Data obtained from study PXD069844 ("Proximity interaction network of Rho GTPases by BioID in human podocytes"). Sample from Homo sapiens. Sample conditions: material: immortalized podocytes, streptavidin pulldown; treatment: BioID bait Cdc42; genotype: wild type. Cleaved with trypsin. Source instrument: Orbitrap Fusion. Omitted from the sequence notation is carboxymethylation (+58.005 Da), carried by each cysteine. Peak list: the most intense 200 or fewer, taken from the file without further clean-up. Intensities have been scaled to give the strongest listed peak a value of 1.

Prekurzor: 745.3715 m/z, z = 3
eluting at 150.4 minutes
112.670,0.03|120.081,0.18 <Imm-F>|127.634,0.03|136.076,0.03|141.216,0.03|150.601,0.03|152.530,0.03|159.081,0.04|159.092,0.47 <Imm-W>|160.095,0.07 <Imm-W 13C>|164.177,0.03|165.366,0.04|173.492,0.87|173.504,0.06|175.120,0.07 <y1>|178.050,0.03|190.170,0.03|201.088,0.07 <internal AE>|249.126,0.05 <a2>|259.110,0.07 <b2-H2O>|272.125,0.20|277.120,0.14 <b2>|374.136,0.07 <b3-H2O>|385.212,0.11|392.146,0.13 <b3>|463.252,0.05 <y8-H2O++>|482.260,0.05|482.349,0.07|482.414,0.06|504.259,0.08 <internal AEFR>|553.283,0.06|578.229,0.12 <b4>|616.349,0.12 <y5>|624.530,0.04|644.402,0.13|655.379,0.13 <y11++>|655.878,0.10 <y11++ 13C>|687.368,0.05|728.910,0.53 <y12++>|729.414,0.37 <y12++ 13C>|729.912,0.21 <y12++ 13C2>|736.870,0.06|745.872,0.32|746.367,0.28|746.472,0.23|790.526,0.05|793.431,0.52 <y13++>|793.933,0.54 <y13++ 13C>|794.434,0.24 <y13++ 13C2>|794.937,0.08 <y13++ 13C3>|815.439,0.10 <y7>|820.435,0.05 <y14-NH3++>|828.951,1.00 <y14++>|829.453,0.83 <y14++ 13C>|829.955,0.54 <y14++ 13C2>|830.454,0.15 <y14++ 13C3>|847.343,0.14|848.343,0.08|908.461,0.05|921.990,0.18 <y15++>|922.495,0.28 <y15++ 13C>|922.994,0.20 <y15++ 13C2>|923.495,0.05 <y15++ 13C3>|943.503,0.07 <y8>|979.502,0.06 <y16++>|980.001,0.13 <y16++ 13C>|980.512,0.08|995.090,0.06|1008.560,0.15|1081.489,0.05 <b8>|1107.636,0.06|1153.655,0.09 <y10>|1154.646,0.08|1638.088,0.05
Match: (fo)-TFDWAEFRPIQQALAQER [85%]
Modifications: formylation on the N-terminus
Formula: C101H148N28O30
Calculated mass: 2233.0916 Da
Precursor error: +0.5 ppm
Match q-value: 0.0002
Precursor neutral mass: 2233.093 Da
Residues whose order the peaks leave open: T1-F2, P9-I10, Q12-A13, L14-E17